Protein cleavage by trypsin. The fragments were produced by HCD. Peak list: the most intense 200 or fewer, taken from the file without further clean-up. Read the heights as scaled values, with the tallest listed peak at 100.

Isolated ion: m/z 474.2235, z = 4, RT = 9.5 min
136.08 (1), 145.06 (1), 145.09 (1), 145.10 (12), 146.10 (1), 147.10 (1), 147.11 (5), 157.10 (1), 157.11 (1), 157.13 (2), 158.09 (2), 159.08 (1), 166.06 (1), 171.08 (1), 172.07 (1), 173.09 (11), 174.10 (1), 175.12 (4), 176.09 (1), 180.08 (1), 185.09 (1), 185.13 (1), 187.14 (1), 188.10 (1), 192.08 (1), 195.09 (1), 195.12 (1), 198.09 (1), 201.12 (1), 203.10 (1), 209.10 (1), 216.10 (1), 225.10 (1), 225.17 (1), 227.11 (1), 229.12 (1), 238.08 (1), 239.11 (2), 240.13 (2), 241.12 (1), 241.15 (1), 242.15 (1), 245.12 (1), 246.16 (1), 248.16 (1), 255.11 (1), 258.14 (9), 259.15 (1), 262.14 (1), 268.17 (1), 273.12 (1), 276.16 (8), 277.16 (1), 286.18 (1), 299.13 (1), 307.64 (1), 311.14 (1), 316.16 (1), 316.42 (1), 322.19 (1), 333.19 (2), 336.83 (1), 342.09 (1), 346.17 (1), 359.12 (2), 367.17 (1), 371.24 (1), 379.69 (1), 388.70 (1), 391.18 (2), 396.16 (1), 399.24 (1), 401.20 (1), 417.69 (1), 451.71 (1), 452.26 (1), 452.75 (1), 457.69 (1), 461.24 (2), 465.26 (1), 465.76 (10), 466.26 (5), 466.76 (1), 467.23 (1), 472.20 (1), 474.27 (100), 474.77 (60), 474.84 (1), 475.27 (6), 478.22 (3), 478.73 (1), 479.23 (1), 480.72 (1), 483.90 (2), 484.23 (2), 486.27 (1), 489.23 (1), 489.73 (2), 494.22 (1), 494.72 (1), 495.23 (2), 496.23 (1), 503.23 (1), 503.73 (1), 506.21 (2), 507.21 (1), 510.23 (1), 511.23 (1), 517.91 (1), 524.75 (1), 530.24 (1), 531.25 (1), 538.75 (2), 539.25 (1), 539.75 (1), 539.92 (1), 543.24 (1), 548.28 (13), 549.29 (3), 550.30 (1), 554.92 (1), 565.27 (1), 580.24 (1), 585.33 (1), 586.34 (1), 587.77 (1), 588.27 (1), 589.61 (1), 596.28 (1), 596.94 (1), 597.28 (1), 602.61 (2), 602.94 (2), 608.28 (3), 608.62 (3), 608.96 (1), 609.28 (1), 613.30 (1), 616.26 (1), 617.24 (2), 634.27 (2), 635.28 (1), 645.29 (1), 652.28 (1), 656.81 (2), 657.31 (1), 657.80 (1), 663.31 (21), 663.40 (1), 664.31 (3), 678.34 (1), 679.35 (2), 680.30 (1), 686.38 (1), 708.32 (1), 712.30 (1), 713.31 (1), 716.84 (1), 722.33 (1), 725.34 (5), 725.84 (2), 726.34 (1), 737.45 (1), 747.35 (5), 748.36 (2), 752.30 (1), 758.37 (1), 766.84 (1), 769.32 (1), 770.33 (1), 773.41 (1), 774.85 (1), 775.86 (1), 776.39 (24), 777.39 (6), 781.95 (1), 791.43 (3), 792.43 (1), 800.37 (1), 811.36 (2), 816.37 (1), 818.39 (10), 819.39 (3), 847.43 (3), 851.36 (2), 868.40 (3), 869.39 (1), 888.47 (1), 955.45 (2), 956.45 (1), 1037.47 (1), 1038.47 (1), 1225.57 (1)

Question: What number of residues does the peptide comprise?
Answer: 18 residues in total.

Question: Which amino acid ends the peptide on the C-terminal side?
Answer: K = lysine.

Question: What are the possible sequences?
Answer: AGNTTHSGNVHAIQDDEK, probability 99%

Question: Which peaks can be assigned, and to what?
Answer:
147.11: y_1+
225.10: b_3-H2O+
255.11: internal-GNT-H2O
258.14: y_2-H2O+
259.15: y_2-H2O+ isotope
273.12: internal-GNT
276.16: y_2+
277.16: y_2+ isotope
322.19: internal-HAI
359.12: internal-QDD
391.18: y_3+
396.16: internal-HSGN
472.20: internal-IQDD
478.22: y_8++
483.90: y_13+++
484.23: y_13+++ isotope
506.21: y_4+
507.21: y_4+ isotope
530.24: b_11-NH3++
538.75: b_11++
539.25: b_11++ isotope
539.75: b_11++ 2nd isotope
565.27: b_12-H2O++
608.28: y_17+++
608.62: y_17+++ isotope
608.96: y_17+++ 2nd isotope
613.30: y_11++
616.26: y_5-H2O+
617.24: y_5-NH3+
634.27: y_5+
635.28: y_5+ isotope
652.28: b_7-NH3+
656.81: y_12++
657.31: y_12++ isotope
708.32: b_8-H2O+
716.84: y_13-NH3++
725.34: y_13++
725.84: y_13++ isotope
726.34: y_13++ 2nd isotope
747.35: y_6+
748.36: y_6+ isotope
766.84: y_14-H2O++
775.86: y_14++
800.37: y_7-H2O+
818.39: y_7+
819.39: y_7+ isotope
955.45: y_8+
956.45: y_8+ isotope
1225.57: y_11+
Apparently also in the isolation window: TALDSQSAR [z=2] - b_2+ 173.09, y_1+ 175.12, y_2+ 246.16, b_3+ 286.18, y_3+ 333.19, b_4+ 401.20, y_4+ 461.24, y_5+ 548.28, y_6+ 663.31, y_7+ 776.39, y_8+ 847.43